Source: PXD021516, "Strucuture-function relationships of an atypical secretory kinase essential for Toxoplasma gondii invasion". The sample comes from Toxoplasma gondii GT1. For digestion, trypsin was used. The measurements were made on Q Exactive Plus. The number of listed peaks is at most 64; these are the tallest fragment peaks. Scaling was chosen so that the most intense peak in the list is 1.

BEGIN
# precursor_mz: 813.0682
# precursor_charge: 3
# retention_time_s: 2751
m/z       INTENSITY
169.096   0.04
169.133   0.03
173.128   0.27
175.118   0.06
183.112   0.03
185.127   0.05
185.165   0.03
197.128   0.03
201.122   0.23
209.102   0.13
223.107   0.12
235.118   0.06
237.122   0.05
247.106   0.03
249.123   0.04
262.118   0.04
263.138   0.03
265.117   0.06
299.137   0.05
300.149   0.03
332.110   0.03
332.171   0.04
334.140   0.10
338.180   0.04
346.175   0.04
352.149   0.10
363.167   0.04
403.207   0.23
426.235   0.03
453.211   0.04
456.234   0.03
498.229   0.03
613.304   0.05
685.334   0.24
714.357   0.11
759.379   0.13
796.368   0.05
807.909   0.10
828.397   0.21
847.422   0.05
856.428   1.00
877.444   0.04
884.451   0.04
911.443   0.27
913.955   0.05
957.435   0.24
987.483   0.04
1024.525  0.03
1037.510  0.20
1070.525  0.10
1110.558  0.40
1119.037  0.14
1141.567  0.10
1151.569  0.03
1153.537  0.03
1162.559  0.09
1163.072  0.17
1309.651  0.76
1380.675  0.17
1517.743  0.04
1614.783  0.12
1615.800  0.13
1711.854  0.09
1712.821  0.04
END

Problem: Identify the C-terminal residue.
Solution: Arginine, written R.

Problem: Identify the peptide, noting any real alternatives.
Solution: ISYTFNPPHAPAAIENTQFYR (0.99)

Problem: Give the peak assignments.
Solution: AP internal = 169.096 | a2 = 173.128 | y1 = 175.118 | b2-H2O = 183.112 | AI internal = 185.127 | b2 = 201.122 | HA internal = 209.102 | PH internal = 235.118 | YT-CO internal = 237.122 | YT-H2O internal = 247.106 | TF internal = 249.123 | FN internal = 262.118 | YT internal = 265.117 | PPH internal = 332.171 | SYT-H2O internal = 334.140 | y2 = 338.180 | b3-H2O = 346.175 | SYT internal = 352.149 | TFN internal = 363.167 | PPHA internal = 403.207 | y4 = 613.304 | y5 = 714.357 | y13++ = 759.379 | y14++ = 807.909 | y6 = 828.397 | y15-H2O++ = 847.422 | y15++ = 856.428 | y7 = 957.435 | y18++ = 1037.510 | y8 = 1070.525 | y19++ = 1119.037 | y9 = 1141.567 | y20-H2O++ = 1153.537 | y20++ = 1162.559 | y11 = 1309.651 | y12 = 1380.675 | y13 = 1517.743 | y14 = 1614.783 | y14 iso1 = 1615.800 | y15 = 1711.854

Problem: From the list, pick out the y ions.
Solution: y1, y2, y4, y5, y6, y7, y8, y9, y11, y12, y13, y14, y15, y18, y19 and y20.

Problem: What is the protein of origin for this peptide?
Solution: Histone arginine methyltransferase PRMT1 (TGGT1_219520, A0A125YYW7), residues 370 to 390.